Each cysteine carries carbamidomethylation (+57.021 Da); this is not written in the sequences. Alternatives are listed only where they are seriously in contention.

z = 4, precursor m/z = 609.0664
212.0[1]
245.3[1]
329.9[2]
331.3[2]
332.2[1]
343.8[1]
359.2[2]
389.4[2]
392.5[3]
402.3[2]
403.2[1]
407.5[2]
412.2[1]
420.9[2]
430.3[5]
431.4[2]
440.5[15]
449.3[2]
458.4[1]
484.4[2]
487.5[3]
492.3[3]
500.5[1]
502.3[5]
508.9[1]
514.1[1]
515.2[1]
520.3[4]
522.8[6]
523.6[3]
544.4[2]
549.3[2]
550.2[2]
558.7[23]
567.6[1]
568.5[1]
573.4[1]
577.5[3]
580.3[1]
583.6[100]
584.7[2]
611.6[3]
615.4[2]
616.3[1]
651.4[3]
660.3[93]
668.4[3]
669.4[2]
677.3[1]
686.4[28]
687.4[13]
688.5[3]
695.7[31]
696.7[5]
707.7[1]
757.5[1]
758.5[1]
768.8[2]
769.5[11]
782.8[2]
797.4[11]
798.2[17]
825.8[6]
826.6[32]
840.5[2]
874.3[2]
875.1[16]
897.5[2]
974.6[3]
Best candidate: KKDDGAAPGGFAPSFRGGFGRPVAA, 99%
Molecular formula: C109H165N33O31; Error: +0.6 ppm; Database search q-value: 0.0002; Organism: Schizosaccharomyces pombe; Precursor neutral mass: 2432.236 Da
Fragment matches: 611.6 y12++ | 660.3 y13++ | 440.5 y13+++ | 695.7 y14++ | 797.4 y16++ | 583.6 y18+++ | 544.4 b5 | 615.4 b6 | 686.4 b7 | 392.5 b8++ | 840.5 b9 | 522.8 b11++ | 558.7 b12++ | 668.4 b7-H2O | 549.3 b12-H2O++ | 616.3 b6 iso1 | 669.4 b7-H2O iso1 | 687.4 b7 iso1

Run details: The sample was obtained from Schizosaccharomyces pombe OY26. Sample details: strain: oy26; material: whole cell lysate; extract: in-gel digest with GluC. The protein sample was treated with Glu-C for digestion. The mass spectrometer used was LTQ Orbitrap Elite, with CID as the fragmentation method. Fragment tolerance: 0.5 m/z.